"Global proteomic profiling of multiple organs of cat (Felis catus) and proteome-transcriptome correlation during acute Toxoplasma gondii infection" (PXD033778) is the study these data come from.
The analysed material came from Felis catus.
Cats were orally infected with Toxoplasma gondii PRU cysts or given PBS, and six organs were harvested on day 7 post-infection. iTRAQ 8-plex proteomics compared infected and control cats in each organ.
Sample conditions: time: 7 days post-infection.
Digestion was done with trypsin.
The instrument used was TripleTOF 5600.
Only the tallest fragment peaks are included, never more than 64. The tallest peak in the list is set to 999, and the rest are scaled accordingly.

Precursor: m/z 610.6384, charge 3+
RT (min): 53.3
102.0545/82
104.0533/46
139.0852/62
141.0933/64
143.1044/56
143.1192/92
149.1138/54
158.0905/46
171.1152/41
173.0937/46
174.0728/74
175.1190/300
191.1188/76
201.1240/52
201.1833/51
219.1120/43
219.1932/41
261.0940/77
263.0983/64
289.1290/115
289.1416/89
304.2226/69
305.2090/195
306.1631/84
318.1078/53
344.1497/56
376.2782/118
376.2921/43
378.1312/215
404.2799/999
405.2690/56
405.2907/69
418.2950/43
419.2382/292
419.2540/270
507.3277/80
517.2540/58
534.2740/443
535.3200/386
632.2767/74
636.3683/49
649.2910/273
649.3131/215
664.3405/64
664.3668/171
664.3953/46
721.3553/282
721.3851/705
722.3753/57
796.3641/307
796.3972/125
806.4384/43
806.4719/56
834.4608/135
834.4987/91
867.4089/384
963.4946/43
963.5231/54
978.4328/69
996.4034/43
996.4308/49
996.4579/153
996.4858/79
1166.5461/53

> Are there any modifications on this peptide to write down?
Yes, the peptide carries an iTRAQ 8-plex tag on the N-terminus.

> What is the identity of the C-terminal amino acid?
Arginine (R)

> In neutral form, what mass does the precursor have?
1828.893 Da, obtained as 3 × (m/z − 1.00728).

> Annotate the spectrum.
175.12 [y1+], 306.16 [y2+], 419.24 [y3+], 534.27 [y4+], 649.29 [y5+], 796.36 [y6+], 867.41 [y7+], 996.46 [y8+], 1166.55 [y10+], 404.28 [b1+], 535.32 [b2+], 664.37 [b3+], 721.39 [b4+], 834.46 [b5+], 963.52 [b6+], 158.09 [y1-NH3+], 289.13 [y2-NH3+], 517.25 [y4-NH3+], 632.28 [y5-NH3+], 978.43 [y8-H2O+], 376.29 [a1+], 507.33 [a2+], 636.37 [a3+], 806.47 [a5+], 191.12 [internal-AF-CO], 219.11 [internal-AF], 378.13 [internal-FDD], 102.05 [Imm-E], 104.05 [Imm-M]

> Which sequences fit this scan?
1. (+304.21)-VMEGLEAFDDLMR (confidence 99%)

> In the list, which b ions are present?
b1, b2, b3, b4, b5 and b6.

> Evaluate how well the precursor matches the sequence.
The mass error is -4.0 ppm, as the calculated m/z is 610.6408.

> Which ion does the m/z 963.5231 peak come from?
The annotation at m/z 963.5231 is b6+, which stands for the first 6 residues (VMEGLE), charge 1+.

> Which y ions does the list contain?
y1, y2, y3, y4, y5, y6, y7, y8 and y10.